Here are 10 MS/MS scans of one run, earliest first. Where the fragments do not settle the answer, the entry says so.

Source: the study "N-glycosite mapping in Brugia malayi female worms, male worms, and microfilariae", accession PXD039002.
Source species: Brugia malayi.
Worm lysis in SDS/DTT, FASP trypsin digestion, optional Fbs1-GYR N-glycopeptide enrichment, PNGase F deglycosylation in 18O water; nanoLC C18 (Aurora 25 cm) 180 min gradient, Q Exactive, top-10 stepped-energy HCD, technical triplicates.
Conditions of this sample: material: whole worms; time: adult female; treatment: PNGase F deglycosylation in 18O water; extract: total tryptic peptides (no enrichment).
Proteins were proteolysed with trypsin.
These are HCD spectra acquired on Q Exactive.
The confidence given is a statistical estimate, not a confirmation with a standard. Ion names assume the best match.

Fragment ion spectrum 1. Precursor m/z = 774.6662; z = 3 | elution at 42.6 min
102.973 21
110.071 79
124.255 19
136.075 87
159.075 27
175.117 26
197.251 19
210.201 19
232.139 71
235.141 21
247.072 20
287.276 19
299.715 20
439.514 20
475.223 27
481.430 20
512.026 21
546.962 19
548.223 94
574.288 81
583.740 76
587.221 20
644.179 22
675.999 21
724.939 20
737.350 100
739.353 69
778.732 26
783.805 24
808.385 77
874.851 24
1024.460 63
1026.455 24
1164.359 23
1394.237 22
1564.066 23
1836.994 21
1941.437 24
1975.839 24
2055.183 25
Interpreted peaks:
175.117: y1 +R
232.139: y2 +G
475.223: y4 +NE
574.288: y5 +V
737.350: y6 +Y
808.385: y7 +A
1024.460: y9 +DT
159.075: b2 +AS
548.223: b10^2
583.740: b11^2 +A
783.805: b15-H2O^2
247.072: int. MD
110.071: Imm-H
136.075: Imm-Y
Proposed peptide: ASAQHNNQEDAMDTAYVNEGR with an M+1 precursor 99%

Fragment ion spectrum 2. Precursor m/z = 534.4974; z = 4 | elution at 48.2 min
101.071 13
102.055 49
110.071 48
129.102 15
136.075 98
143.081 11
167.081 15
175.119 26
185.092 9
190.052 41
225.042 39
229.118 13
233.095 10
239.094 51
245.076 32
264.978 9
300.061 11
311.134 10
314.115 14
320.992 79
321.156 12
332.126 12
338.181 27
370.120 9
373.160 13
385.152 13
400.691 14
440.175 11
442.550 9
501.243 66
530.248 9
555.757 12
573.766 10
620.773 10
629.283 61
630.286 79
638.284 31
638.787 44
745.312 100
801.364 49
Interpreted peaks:
175.119: y1 +R
338.181: y2 +Y
501.243: y3 +Y
630.286: y4 +E
745.312: y5 +D
373.160: y5^2
530.248: b10^2
573.766: b11^2 +S
638.284: b12^2 +E
321.156: y2-NH3
801.364: b7-NH3
400.691: b7-H2O^2
629.283: b12-H2O^2
101.071: a1
167.081: int. PS-H2O
185.092: int. PS
229.118: int. LD
245.076: int. DE
102.055: Imm-E
110.071: Imm-H
136.075: Imm-Y
638.787: b12^2 13C
Proposed peptide: QQQAHPQPSGSELDEYYR with an M+2 precursor 90%

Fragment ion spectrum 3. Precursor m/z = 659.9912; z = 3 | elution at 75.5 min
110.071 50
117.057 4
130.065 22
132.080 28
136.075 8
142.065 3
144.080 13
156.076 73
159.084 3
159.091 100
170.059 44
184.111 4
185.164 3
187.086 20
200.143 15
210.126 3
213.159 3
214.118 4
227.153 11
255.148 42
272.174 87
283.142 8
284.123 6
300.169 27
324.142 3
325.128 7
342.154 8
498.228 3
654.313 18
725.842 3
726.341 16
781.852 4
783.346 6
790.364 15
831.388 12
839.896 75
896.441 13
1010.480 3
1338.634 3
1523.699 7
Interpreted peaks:
156.076: y1 +H
342.154: y2 +W
783.346: y6
725.842: y12^2
790.364: y13^2 +E
839.896: y14^2 +V
896.441: y15^2 +I
300.169: b2 +WI
324.142: y2-H2O
781.852: y13-NH3^2
831.388: y14-NH3^2
272.174: a2
654.313: p-NH3^3
185.164: int. IV-CO
213.159: int. IV
214.118: int. VN
284.123: int. PDA
498.228: int. ERPD
110.071: Imm-H
159.091: Imm-W
Proposed peptide: WIVEERPDAVNVNNWH 90%

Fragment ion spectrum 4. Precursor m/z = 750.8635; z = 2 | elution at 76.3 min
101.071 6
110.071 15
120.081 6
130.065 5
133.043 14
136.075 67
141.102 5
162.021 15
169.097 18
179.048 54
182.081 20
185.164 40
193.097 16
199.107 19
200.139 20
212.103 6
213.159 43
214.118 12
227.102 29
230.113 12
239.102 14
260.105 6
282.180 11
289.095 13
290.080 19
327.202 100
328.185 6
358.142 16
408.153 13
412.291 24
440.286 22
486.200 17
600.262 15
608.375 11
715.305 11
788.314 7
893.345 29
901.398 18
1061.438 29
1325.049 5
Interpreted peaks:
179.048: y1 +C[+57.0215]
408.153: y3 +TQ
893.345: y7
1061.438: y9 +PA
213.159: b2 +IV
327.202: b3 +N
440.286: b4 +I
608.375: b6 +PA
289.095: y2-H2O
290.080: y2-NH3
185.164: a2
412.291: a4
141.102: int. PA-CO
169.097: int. PA
199.107: int. PE-CO
212.103: int. QT-H2O
214.118: int. VN
227.102: int. PE
230.113: int. QT
260.105: int. MQ
282.180: int. IPA
358.142: int. PEM
486.200: int. PEMQ
715.305: int. PEMQTQ
101.071: Imm-Q
133.043: Imm-C(cam)
Proposed peptide: IVNIPAPEMQTQC[+57.0215] 99%

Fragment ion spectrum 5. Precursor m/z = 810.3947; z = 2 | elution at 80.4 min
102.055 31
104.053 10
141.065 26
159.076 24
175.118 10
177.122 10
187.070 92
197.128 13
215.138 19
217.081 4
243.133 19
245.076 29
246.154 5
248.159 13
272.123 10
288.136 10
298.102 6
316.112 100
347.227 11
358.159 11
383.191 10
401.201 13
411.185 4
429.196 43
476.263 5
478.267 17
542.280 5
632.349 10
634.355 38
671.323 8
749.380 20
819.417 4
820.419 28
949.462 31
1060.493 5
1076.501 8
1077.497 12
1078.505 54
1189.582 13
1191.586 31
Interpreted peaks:
175.118: y1 +R
246.154: y2 +A
476.263: y4 +MV
632.349: y6 +GV
1076.501: y10
1189.582: y11 +I
187.070: b2 +AD
316.112: b3 +E
429.196: b4 +I
542.280: b5 +I
671.323: b6 +E
401.201: y8-NH3^2
298.102: b3-H2O
411.185: b4-H2O
159.076: a2
215.138: int. EI-CO
217.081: int. DE-CO
243.133: int. EI
245.076: int. DE
272.123: int. DGV
288.136: int. GVM
358.159: int. DEI
102.055: Imm-E
104.053: Imm-M
1077.497: y10 13C
1078.505: y10 13C2
Proposed peptide: ADEIIEEADGVMVAR with an M+2 precursor 99%

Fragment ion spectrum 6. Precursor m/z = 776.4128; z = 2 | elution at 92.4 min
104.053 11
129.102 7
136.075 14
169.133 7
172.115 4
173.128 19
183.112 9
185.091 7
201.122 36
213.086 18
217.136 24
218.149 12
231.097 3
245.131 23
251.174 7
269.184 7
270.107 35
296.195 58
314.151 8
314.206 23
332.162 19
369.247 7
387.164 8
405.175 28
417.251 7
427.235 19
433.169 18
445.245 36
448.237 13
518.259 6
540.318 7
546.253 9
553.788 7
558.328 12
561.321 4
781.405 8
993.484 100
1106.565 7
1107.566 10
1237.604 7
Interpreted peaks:
218.149: y2 +AK
448.237: y4 +TE
561.321: y5 +I
781.405: y7 +GY
993.484: y9 +PD
1106.565: y10 +I
553.788: y10^2
1237.604: y11 +M
201.122: b2 +IS
314.206: b3 +I
445.245: b4 +M
558.328: b5 +I
129.102: y1-H2O
183.112: b2-H2O
296.195: b3-H2O
427.235: b4-H2O
540.318: b5-H2O
173.128: a2
417.251: a4
185.091: int. PD-CO
213.086: int. PD
217.136: int. IM-CO
231.097: int. TE
245.131: int. IM
270.107: int. PDG
314.151: int. SIM-H2O
332.162: int. SIM
433.169: int. PDGY
546.253: int. PDGYI
104.053: Imm-M
136.075: Imm-Y
1107.566: y10 13C
Proposed peptide: ISIMIPDGYITEAK with an M+1 precursor 99%

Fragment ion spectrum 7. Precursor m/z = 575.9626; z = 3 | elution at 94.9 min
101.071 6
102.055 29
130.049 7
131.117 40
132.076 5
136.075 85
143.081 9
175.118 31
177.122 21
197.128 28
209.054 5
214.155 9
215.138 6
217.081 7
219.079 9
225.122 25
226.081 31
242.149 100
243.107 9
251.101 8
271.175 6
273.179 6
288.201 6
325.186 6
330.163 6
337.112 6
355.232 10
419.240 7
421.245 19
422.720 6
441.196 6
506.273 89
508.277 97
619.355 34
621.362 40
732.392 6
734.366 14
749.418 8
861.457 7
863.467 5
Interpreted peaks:
175.118: y1 +R
288.201: y2 +L
419.240: y3 +M
506.273: y4 +S
619.355: y5 +L
861.457: y7 +NQ
242.149: b2 +LQ
355.232: b3 +I
734.366: b6 +TDY
271.175: y2-NH3
422.720: y7-NH3^2
225.122: b2-NH3
214.155: a2
197.128: int. IT-H2O
215.138: int. IT
217.081: int. TD
219.079: int. SM
243.107: int. NQ
330.163: int. ITD
101.071: Imm-Q
102.055: Imm-E
136.075: Imm-Y
Proposed peptide: LQITDYENQLSMLR with an M+2 precursor 99%

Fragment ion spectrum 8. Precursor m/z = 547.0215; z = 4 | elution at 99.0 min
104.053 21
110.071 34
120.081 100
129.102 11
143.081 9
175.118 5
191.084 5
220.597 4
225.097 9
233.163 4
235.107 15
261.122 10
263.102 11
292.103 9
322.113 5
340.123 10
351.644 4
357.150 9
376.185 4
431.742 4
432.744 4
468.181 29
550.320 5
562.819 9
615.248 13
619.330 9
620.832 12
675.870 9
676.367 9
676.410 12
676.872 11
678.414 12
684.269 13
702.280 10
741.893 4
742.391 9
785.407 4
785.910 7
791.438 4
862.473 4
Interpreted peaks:
175.118: y1 +R
676.410: y5
791.438: y6 +D
862.473: y7 +A
431.742: y7^2
619.330: y10^2 +DFL
675.870: y11^2 +L
225.097: b2 +HS
340.123: b3 +D
468.181: b4 +Q
615.248: b5 +F
702.280: b6 +S
351.644: b6^2
322.113: b3-H2O
684.269: b6-H2O
235.107: int. FS
261.122: int. PY
263.102: int. DF
376.185: int. LDF
104.053: Imm-M
110.071: Imm-H
120.081: Imm-F
676.367: y11^2 13C
676.872: y11^2 13C2
Proposed peptide: HSDQFSMLDFLADKPYIR with an M+2 precursor 99%

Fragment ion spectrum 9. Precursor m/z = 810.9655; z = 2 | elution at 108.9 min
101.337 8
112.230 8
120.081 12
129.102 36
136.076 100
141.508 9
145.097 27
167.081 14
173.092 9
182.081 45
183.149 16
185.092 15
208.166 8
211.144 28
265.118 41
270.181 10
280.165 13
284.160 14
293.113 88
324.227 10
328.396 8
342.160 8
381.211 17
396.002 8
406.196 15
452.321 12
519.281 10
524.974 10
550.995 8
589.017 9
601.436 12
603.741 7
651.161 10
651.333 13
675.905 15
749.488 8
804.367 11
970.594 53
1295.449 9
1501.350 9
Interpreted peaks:
182.081: y1 +Y
651.333: y6
293.113: b2 +YE
406.196: b3 +I
519.281: b4 +L
970.594: b8
675.905: b12-H2O^2
265.118: a2
145.097: int. TA-CO
167.081: int. PS-H2O
173.092: int. TA
183.149: int. PL-CO
185.092: int. PS
211.144: int. PL
324.227: int. PLL
452.321: int. ILKP
136.076: Imm-Y
Proposed peptide: YEILKPLLPSITAY 75%

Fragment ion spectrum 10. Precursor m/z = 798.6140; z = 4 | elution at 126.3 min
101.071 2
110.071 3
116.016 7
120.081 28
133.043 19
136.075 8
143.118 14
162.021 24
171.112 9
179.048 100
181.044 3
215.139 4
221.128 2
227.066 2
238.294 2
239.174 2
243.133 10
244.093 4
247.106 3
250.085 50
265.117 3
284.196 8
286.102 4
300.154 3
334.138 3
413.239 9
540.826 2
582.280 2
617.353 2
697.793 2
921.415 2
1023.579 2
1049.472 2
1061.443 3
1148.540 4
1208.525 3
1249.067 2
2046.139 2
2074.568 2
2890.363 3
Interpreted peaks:
179.048: y1 +C[+57.0215]
250.085: y2 +A
171.112: b2 +GI
284.196: b3 +L
413.239: b4 +E
921.415: b8
1049.472: b9 +Q
1148.540: b10 +V
143.118: a2
215.139: int. LE-CO
243.133: int. LE
244.093: int. DQ
247.106: int. YT-H2O
265.117: int. YT
300.154: int. DAL
334.138: int. FDA
101.071: Imm-Q
110.071: Imm-H
120.081: Imm-F
133.043: Imm-C(cam)
136.075: Imm-Y
Proposed peptide: GILEYTEDQVVSTDFTGDTHSSIFDALAC[+57.0215] 90%